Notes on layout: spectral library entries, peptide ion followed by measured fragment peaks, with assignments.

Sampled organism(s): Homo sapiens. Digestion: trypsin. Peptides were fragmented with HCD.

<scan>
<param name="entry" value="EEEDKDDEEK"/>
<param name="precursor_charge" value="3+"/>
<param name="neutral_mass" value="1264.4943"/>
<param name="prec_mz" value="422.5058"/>
<masses>129.10 147.11 102.06 495.21 130.09 110.07 241.08 195.08 213.09 258.15 635.25 439.69 387.19 276.16 167.08 520.23 382.18 649.30 592.29 195.09 129.07 550.73 404.68 251.15 130.05 226.12 585.22 470.19 223.16 559.73 359.20 178.06 486.70 240.14 598.21 405.19 486.20 167.09 246.16 246.18 600.28 393.68 231.10 706.37 244.13 581.23 431.18 223.07 373.67 245.08 705.37 696.24 714.26 129.11 504.21 591.29 617.24 175.12 324.12 101.11 359.15 209.09 275.08 227.07</masses>
<heights>1.00 0.67 0.62 0.47 0.39 0.39 0.34 0.32 0.31 0.29 0.29 0.20 0.20 0.19 0.17 0.17 0.16 0.14 0.14 0.13 0.13 0.13 0.13 0.12 0.12 0.11 0.11 0.11 0.11 0.10 0.10 0.10 0.10 0.10 0.09 0.09 0.08 0.08 0.08 0.08 0.07 0.07 0.07 0.07 0.07 0.06 0.06 0.06 0.06 0.06 0.06 0.06 0.06 0.05 0.05 0.05 0.05 0.05 0.05 0.05 0.05 0.05 0.05 0.05</heights>
<assignment>"y1-18" "y1" "a1" "y8-18(2+)" "y1-17" "" "b2-18" "" "" "y2-18" "y5" "y7(2+)" "y3-18" "y2" "" "y4" "y6(2+)" "" "" "" "" "" "" "" "" "" "" "" "" "y9-18(2+)" "" "" "" "" "" "y3" "" "" "" "" "" "" "a2" "" "int DK" "" "y7-17(2+)" "" "y6-17(2+)" "int ED" "" "" "" "" "y8(2+)" "" "y5-18" "" "" "immonium K" "" "" "" "int ED-18"</assignment>
</scan>
Posterior probability: 99%

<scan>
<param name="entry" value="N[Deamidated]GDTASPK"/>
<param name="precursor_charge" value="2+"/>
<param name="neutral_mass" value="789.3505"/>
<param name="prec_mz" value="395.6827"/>
<masses>244.17 173.06 145.06 70.03 84.08 129.10 147.11 331.20 503.28 110.07 130.09 70.07 127.05 74.06 402.24 618.31 262.15 84.05 288.08 86.10 226.16 300.65 675.33 175.12 198.09 384.23 329.17 72.08 530.24 183.08 281.94 60.05 102.06 100.04 199.07 88.04 189.09 243.14 252.15 217.08 101.07 112.09 273.04 260.20 274.19 101.11 112.05 249.10 74.02 301.92 377.67 270.11 173.09 485.27 270.07 87.06 529.24 600.30 216.10 166.07 213.81 145.10 299.95 155.08</masses>
<heights>1.00 0.78 0.77 0.76 0.66 0.62 0.59 0.54 0.45 0.34 0.34 0.32 0.30 0.28 0.26 0.26 0.24 0.21 0.20 0.20 0.20 0.19 0.19 0.18 0.18 0.17 0.12 0.11 0.11 0.10 0.10 0.09 0.09 0.09 0.09 0.09 0.08 0.08 0.08 0.08 0.08 0.08 0.07 0.07 0.07 0.07 0.07 0.07 0.07 0.07 0.07 0.06 0.06 0.06 0.06 0.06 0.06 0.06 0.06 0.06 0.06 0.06 0.06 0.05</heights>
<assignment>"y2" "b2" "a2" "" "immonium K-17" "y1-18" "y1" "y3" "y5" "" "y1-17" "immonium P" "" "immonium T" "y4" "y6" "" "" "b3" "" "y2-18" "y6-18(2+)" "y7" "" "" "y4-18" "y7-18(2+)" "" "" "" "" "immonium S" "" "" "int DT-18" "a1" "int DT-28" "y5-18(2+)" "y5(2+)" "int DT" "" "" "" "" "" "immonium K" "" "" "" "" "" "" "int TA" "y5-18" "b3-18" "" "" "y6-18" "" "" "" "int TA-28" "" "int TA-18"</assignment>
</scan>
Posterior probability: 99%